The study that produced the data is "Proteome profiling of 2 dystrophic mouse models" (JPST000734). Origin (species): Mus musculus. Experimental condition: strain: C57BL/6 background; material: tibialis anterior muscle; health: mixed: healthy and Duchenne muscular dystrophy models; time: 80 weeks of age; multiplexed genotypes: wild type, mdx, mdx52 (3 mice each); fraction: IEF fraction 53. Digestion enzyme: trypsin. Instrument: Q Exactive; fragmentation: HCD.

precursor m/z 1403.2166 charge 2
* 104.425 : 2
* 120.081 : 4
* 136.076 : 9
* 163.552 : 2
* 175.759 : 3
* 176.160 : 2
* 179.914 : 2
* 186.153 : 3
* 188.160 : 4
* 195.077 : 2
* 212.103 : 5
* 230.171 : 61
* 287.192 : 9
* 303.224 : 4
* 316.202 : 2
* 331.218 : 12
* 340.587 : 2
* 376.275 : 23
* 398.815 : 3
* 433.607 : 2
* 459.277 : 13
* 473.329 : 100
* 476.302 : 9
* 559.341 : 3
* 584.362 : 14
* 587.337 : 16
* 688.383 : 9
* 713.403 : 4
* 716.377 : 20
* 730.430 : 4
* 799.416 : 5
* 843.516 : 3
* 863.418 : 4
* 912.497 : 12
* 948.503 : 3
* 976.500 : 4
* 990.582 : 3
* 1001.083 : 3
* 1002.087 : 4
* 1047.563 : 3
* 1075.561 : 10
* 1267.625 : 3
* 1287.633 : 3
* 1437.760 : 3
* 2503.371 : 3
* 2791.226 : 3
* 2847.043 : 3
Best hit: (+229.16)-TQQEM(+15.99)LYQTQMSTFIQEPK(+229.16) (very high, 99%)
Molecular formula: C117[13C]8H199N27[15N]2O39S2
Matched intensity: 82%
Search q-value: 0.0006
Protein match: Titin (Ttn, A2ASS6)
Protein's organism: Mus musculus
Residues the ladder does not order: Y7-Q8, Q10-T13, Q16-E17
Assigned peaks:
m/z 376.275: y1 +K(+229.16)
m/z 473.329: y2 +P
m/z 730.430: y4 +QE
m/z 843.516: y5 +I
m/z 990.582: y6 +F
m/z 1437.760: y10
m/z 331.218: b1 +(+229.16)-T
m/z 459.277: b2 +Q
m/z 587.337: b3 +Q
m/z 716.377: b4 +E
m/z 863.418: b5 +M(+15.99)
m/z 976.500: b6 +L
m/z 1267.625: b8 +YQ
m/z 584.362: y3-H2O
m/z 713.403: y4-NH3
m/z 799.416: b5-CH4SO
m/z 912.497: b6-CH4SO
m/z 1075.561: b7-CH4SO
m/z 303.224: a1
m/z 559.341: a3
m/z 688.383: a4
m/z 948.503: a6
m/z 120.081: immonium F
m/z 136.076: immonium Y
m/z 230.171: whole tag